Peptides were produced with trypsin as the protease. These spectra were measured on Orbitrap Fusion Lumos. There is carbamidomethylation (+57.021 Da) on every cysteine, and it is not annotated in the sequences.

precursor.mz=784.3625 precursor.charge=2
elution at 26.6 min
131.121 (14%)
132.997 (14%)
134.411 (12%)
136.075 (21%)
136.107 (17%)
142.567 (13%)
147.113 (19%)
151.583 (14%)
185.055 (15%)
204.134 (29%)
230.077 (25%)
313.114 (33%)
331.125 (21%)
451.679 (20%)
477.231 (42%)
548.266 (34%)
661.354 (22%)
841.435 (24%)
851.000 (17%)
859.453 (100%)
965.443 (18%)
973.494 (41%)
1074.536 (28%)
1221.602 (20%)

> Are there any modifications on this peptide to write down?
Nope.

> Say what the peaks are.
* 147.113 = y1
* 204.134 = y2
* 477.231 = y5
* 548.266 = y6
* 661.354 = y7
* 859.453 = y9
* 973.494 = y10
* 1074.536 = y11
* 230.077 = b3
* 331.125 = b4
* 841.435 = y9-H2O
* 313.114 = b4-H2O
* 136.075 = Y immonium

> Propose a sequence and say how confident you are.
DGGTYTNPTIATGDGK
Estimated probability: 99%